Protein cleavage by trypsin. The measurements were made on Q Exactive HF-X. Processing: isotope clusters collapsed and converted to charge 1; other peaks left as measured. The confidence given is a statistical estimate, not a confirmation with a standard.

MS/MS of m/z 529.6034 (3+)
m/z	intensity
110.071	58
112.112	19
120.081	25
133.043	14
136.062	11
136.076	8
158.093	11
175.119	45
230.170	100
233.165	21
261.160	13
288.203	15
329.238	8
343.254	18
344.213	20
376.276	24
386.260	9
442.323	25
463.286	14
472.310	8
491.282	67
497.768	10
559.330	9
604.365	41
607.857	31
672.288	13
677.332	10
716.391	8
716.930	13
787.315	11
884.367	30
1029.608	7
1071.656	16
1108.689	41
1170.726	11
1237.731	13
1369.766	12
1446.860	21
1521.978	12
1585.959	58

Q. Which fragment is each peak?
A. 175.119 = y1+ +R | 672.288 = y5+ | 787.315 = y6+ +D | 884.367 = y7+ +P | 344.213 = b1+ +(tmt)-N | 491.282 = b2+ +F | 604.365 = b3+ +L | 158.093 = y1-NH3+ | 463.286 = a2+ | 110.071 = imm(H) | 120.081 = imm(F) | 133.043 = imm(C(cam)) | 230.170 = whole tag

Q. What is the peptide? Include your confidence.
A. (tmt)-NFLVPDC(cam)EHAR (0.99)